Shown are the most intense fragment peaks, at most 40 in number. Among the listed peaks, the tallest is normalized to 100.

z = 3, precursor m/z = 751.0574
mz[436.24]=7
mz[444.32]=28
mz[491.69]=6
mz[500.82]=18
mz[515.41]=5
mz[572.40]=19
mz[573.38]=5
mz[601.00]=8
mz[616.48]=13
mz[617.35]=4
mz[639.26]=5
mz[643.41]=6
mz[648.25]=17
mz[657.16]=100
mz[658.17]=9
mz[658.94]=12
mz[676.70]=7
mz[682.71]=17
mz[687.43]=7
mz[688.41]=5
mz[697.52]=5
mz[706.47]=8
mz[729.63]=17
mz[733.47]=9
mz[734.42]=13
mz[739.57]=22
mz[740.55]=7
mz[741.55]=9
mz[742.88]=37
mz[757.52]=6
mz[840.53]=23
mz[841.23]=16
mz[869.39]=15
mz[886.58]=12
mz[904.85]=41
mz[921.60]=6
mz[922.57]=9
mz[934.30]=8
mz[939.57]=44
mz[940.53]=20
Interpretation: STPVAANQAVPANATTNAGAPATR
Match probability: 90%
Chemical formula: C93H155N31O34
Theoretical neutral mass: 2250.1353 Da
Bond coverage: 8 of 23
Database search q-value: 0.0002
Protein's organism: Acidithiobacillus caldus
Neutral mass: 2250.150 Da
Labelled peaks: 444.32 [y4], 515.41 [y5], 572.40 [y6], 643.41 [y7], 757.52 [y8], 657.16 [y14(2+)], 706.47 [y15(2+)], 934.30 [y20(2+)], 939.57 [b10], 869.39 [b19(2+)], 904.85 [b20(2+)], 921.60 [b10-H2O], 922.57 [b10-NH3], 840.53 [b9 or b18(2+)], 573.38 [y6+i], 940.53 [b10+i]

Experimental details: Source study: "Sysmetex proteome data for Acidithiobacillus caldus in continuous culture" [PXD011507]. This sample is of Acidithiobacillus caldus origin. Proteins were proteolysed with trypsin. The mass spectrometer used was LTQ Orbitrap Elite, with CID as the fragmentation method. MS2 resolution: low (0.5 m/z tolerance).